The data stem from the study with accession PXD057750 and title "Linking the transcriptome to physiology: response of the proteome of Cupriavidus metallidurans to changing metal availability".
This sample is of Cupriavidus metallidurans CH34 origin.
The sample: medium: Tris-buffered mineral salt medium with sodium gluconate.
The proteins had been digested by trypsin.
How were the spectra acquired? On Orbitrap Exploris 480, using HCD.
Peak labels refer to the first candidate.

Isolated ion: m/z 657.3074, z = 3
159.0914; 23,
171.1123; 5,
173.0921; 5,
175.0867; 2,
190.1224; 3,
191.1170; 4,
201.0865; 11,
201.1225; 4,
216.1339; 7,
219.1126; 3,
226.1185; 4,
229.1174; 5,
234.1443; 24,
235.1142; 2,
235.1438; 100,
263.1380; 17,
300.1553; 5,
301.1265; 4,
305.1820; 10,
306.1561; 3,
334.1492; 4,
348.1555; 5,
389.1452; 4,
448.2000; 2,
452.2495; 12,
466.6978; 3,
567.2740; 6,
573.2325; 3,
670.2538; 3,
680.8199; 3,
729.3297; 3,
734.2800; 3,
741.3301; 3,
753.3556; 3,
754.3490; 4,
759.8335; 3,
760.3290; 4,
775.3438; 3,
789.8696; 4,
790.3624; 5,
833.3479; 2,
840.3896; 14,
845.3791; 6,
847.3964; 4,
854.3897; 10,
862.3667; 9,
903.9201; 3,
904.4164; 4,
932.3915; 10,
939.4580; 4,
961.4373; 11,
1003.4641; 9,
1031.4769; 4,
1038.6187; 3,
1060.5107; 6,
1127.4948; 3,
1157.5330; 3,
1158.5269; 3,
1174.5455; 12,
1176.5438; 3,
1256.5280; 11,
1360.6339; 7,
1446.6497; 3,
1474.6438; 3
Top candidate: none found